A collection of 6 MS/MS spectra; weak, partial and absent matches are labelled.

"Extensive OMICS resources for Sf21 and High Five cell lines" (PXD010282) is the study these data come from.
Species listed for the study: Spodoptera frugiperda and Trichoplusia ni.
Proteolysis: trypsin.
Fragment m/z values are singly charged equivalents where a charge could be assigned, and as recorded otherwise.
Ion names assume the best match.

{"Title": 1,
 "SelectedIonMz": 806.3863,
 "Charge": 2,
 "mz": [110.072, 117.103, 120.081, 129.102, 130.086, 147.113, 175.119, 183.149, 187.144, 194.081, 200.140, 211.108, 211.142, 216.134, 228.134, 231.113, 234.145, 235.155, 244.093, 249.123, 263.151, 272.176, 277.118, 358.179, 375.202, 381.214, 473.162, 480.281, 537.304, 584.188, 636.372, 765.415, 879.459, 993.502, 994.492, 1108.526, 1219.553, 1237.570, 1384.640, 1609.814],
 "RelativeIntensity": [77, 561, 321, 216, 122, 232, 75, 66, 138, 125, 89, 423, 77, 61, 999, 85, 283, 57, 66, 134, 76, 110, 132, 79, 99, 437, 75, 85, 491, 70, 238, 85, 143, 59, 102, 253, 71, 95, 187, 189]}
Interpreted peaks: y(1) +K at 147.113, y(2) +S at 234.145, y(3) +F at 381.214, y(4) +V at 480.281, y(5) +G at 537.304, y(6) +V at 636.372, y(7) +E at 765.415, y(8) +N at 879.459, y(9) +N at 993.502, y(10) +N[Deamidated] at 1108.526, y(11) +E at 1237.570, y(12) +F at 1384.640, b(2) +VQ at 228.134, b(3) +F at 375.202, y(1)-H2O at 129.102, y(1)-NH3 at 130.086, y(2)-H2O at 216.134, y(11)-H2O at 1219.553, b(2)-NH3 at 211.108, b(3)-NH3 at 358.179, a(2) at 200.140, int. NE at 244.093, int. FE-CO at 249.123, int. FE at 277.118, int. EN[Deamidated]NN at 473.162, immonium F at 120.081
Proposed sequence: VQFEN[Deamidated]NNEVGVFSK - 0.65; VQFENN[Deamidated]NEVGVFSK - 0.35
Positional isomers that this scan does not fully resolve.

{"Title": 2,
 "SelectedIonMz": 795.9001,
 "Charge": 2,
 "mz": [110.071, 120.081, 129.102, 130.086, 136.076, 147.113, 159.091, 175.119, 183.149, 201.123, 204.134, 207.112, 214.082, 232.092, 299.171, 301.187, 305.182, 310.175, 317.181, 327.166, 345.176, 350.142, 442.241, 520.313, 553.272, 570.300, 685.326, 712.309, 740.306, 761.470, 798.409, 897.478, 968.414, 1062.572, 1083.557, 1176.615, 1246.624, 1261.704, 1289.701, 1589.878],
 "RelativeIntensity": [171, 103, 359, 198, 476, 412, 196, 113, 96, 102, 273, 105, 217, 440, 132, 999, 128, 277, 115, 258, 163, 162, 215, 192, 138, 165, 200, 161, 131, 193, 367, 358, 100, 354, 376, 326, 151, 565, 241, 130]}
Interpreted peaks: y(1) +K at 147.113, y(3) +SA at 305.182, y(4) +H at 442.241, y(5) +Q at 570.300, y(6) +D at 685.326, y(7) +L at 798.409, y(8) +V at 897.478, y(9) +W at 1083.557, y(10) +Y at 1246.624, b(3) +SGS at 232.092, b(4) +L at 345.176, y(1)-H2O at 129.102, y(1)-NH3 at 130.086, y(2)-NH3 at 201.123, y(5)-NH3 at 553.272, b(3)-H2O at 214.082, b(4)-H2O at 327.166, a(4) at 317.181, immonium H at 110.071, immonium Y at 136.076, immonium W at 159.091
Proposed sequence: SGSLYWVLDQHSAK - 0.99
Calculated monoisotopic mass: 1589.7838 Da | Stretches of unproven order: S1-S3, S12-A13

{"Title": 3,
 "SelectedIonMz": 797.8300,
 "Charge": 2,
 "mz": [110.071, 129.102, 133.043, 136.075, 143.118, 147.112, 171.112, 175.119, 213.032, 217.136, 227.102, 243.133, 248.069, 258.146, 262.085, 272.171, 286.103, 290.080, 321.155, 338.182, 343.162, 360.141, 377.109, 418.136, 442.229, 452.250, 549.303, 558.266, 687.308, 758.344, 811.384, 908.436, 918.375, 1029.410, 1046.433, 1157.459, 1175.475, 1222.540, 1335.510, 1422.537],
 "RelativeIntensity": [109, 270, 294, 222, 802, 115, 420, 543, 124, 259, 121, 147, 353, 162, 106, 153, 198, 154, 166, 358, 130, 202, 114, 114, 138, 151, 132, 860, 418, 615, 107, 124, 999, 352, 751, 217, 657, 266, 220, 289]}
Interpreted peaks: y(1) +R at 175.119, y(2) +Y at 338.182, y(4) +GY at 558.266, y(5) +E at 687.308, y(6) +A at 758.344, y(7) +C[Carbamidomethyl] at 918.375, y(8) +Q at 1046.433, y(9) +E at 1175.475, y(10) +C[Carbamidomethyl] at 1335.510, y(11) +S at 1422.537, b(2) +GL at 171.112, b(3) +S at 258.146, y(2)-NH3 at 321.155, y(8)-NH3 at 1029.410, y(9)-H2O at 1157.459, a(2) at 143.118, int. SC[Carbamidomethyl] at 248.069, int. C[Carbamidomethyl]E-CO at 262.085, int. C[Carbamidomethyl]E at 290.080, int. SC[Carbamidomethyl]E at 377.109, int. C[Carbamidomethyl]EQ at 418.136, immonium C(cam) at 133.043, immonium Y at 136.075
Proposed sequence: GLSC[Carbamidomethyl]EQC[Carbamidomethyl]AEGYYR as its M+2 isotope - 0.99
Calculated monoisotopic mass: 1591.6395 Da | Stretches of unproven order: G1-L2, G10-Y11

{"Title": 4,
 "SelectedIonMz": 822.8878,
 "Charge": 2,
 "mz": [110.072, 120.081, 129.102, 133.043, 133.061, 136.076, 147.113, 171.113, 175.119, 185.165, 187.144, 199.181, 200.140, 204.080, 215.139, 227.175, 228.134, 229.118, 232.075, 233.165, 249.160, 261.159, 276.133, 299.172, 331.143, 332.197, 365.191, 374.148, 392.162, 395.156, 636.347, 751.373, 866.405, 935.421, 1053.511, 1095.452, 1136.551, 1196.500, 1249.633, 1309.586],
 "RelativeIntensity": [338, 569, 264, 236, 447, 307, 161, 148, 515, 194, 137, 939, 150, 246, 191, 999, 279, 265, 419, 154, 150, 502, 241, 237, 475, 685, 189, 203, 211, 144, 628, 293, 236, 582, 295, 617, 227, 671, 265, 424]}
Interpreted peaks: y(1) +R at 175.119, y(8) at 1053.511, b(2) +C[Carbamidomethyl]A at 232.075, b(3) +V at 331.143, y(9)-CH4SO at 1136.551, y(10)-CH4SO at 1249.633, a(1) at 133.043, a(2) at 204.080, immonium F at 120.081
Proposed sequence: C[Carbamidomethyl]AVLM[Oxidation]FQQEFAQR as its M+1 isotope - 0.65; another sequence or form - 0.35

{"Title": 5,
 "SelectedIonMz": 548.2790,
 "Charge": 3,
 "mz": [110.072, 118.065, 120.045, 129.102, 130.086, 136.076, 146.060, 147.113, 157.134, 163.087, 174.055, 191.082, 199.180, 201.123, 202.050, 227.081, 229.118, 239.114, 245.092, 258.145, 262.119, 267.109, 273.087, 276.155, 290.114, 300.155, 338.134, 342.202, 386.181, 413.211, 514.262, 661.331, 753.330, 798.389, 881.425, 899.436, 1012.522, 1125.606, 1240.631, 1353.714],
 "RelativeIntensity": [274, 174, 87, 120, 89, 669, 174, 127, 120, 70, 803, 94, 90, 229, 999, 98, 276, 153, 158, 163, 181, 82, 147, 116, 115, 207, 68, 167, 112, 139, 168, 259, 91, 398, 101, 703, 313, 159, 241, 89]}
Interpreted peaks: y(1) +K at 147.113, y(2) +E at 276.155, y(3) +H at 413.211, y(4) +T at 514.262, y(5) +F at 661.331, y(6) +H at 798.389, y(7) +T at 899.436, y(8) +I at 1012.522, y(9) +L at 1125.606, y(10) +D at 1240.631, y(11) +L at 1353.714, b(2) +W[Dioxidation]A at 290.114, y(1)-H2O at 129.102, y(1)-NH3 at 130.086, y(2)-H2O at 258.145, y(7)-H2O at 881.425, a(1) at 191.082, a(2) at 262.119, int. LD-CO at 201.123, int. LD at 229.118, int. TH at 239.114, int. HE at 267.109, int. ALD at 300.155, int. LDL at 342.202, int. THF at 386.181, immonium H at 110.072
Proposed sequence: W[Dioxidation]ALDLITHFTHEK - 0.90
Calculated monoisotopic mass: 1641.8151 Da | Stretches of unproven order: W1-A2

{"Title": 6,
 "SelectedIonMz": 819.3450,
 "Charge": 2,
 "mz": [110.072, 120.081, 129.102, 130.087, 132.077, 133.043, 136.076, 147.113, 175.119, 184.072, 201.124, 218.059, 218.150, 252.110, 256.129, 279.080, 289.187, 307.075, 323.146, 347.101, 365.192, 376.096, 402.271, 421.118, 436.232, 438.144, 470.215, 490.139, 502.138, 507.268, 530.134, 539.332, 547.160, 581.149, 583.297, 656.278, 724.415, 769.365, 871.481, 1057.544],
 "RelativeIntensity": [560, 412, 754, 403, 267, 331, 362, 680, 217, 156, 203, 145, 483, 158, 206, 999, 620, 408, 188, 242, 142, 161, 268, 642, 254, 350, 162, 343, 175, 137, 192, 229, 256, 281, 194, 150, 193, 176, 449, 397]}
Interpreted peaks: y(1) +K at 147.113, y(2) +A at 218.150, y(3) +A at 289.187, y(4) +I at 402.271, y(5) +H at 539.332, y(7) +AN at 724.415, y(8) +F at 871.481, y(10) +GE at 1057.544, b(2) +C[Pyro-carbamidomethyl]Y at 307.075, b(3) +N at 421.118, b(4) +C[Carbamidomethyl] at 581.149, y(1)-H2O at 129.102, y(1)-NH3 at 130.087, y(2)-NH3 at 201.124, a(2) at 279.080, int. C[Carbamidomethyl]G at 218.059, int. NH at 252.110, int. ANH at 323.146, int. C[Carbamidomethyl]GE at 347.101, int. NHI at 365.192, int. ANHI at 436.232, int. YNC[Carbamidomethyl] at 438.144, int. FANH at 470.215, immonium H at 110.072, immonium F at 120.081, immonium C(cam) at 133.043, immonium Y at 136.076
Proposed sequence: C[Pyro-carbamidomethyl]YNC[Carbamidomethyl]GEFANHIAAK - 0.75; another sequence or form - 0.25